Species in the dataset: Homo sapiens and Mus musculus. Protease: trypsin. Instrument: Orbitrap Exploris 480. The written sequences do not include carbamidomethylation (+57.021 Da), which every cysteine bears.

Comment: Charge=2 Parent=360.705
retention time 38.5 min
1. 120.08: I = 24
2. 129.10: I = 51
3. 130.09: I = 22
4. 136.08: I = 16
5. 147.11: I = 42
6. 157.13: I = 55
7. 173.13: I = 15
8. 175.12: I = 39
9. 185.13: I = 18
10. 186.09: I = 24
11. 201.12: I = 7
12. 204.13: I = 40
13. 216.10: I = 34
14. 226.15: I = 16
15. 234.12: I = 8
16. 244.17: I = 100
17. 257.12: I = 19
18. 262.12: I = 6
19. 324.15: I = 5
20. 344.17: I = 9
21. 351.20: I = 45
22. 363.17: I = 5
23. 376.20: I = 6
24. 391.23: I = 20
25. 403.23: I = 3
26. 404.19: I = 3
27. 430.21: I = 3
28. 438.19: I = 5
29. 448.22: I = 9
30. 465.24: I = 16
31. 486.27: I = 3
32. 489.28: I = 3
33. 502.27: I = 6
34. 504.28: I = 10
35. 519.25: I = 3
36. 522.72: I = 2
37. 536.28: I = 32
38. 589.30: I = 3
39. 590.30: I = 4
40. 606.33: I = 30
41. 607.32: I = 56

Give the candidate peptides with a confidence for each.
LAANFGK
Certainty: very strong, 99%

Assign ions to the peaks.
147.11 [y1], 204.13 [y2], 351.20 [y3], 465.24 [y4], 536.28 [y5], 607.32 [y6], 185.13 [b2], 129.10 [y1-H2O], 130.09 [y1-NH3], 448.22 [y4-NH3], 519.25 [y5-NH3], 590.30 [y6-NH3], 157.13 [a2], 186.09 [AN internal], 234.12 [NF-CO internal], 257.12 [AAN internal], 262.12 [NF internal], 404.19 [AANF internal], 120.08 [F immonium]

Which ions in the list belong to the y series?
y1, y2, y3, y4, y5 and y6.

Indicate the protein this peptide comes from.
Sorting nexin-13 (SNX13, Q9Y5W8, Homo sapiens), residues 362 to 368 (shared; other genes: 1).

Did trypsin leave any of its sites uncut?
It has none.